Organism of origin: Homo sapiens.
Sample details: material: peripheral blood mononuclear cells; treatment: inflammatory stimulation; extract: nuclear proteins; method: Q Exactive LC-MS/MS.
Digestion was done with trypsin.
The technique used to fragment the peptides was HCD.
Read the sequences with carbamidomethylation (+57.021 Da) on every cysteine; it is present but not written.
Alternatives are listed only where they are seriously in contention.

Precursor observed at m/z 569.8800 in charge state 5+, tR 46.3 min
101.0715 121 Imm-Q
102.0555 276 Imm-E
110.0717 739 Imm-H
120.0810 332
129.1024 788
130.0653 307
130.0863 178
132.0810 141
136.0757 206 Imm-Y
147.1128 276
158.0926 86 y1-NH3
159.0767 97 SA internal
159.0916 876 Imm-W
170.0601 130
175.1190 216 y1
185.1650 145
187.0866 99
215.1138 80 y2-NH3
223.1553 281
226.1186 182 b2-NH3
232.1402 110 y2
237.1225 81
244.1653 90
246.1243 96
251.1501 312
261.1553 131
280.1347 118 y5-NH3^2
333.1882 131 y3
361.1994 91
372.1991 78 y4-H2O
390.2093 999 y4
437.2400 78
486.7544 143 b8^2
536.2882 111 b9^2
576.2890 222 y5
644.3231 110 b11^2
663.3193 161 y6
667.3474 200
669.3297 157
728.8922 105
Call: KNNRQPYAVSELAGHQTSAESWGTGR selected as M+1
Estimated probability: 0.65
Lower-ranked matches: KNNRQPYAVSELAGHQ[Deamidated]TSAESWGTGR (confidence 0.25)
Either deamidation, or the instrument picked a heavier isotope.